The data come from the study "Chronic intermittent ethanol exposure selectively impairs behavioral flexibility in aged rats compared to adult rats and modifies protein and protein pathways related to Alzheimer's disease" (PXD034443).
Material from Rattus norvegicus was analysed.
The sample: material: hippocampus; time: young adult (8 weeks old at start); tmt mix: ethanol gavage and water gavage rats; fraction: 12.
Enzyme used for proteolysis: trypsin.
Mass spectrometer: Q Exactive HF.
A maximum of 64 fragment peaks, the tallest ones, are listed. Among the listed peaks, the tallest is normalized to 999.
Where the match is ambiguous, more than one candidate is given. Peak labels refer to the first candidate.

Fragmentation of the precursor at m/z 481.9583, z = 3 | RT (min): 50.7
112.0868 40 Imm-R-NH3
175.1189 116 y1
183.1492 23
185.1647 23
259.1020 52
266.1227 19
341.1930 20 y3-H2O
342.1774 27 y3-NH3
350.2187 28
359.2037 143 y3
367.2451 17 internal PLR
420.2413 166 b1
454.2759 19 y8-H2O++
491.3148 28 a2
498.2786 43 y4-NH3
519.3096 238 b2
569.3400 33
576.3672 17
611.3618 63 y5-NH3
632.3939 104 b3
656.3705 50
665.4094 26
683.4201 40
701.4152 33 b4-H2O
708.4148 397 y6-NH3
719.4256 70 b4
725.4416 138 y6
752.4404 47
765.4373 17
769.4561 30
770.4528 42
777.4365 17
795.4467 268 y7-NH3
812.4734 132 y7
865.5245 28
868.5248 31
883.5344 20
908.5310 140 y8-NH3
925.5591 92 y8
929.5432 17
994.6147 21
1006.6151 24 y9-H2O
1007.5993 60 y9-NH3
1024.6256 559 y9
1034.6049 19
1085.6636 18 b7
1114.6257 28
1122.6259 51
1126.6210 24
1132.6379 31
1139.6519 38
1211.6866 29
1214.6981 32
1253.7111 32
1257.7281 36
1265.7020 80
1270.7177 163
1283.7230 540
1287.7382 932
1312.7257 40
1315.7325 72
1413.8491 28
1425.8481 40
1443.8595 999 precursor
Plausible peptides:
- (tmtpro)-DVLSPLRPSR, probability 99%
Theoretical neutral mass: 1442.8530 Da | Precursor mass error: +0.0 ppm | Matched intensity: 59% | Source protein: Kinesin-like protein KIF1A (Kif1a, F1M4A4) | Residues: 1099-1108 | Species: Rattus norvegicus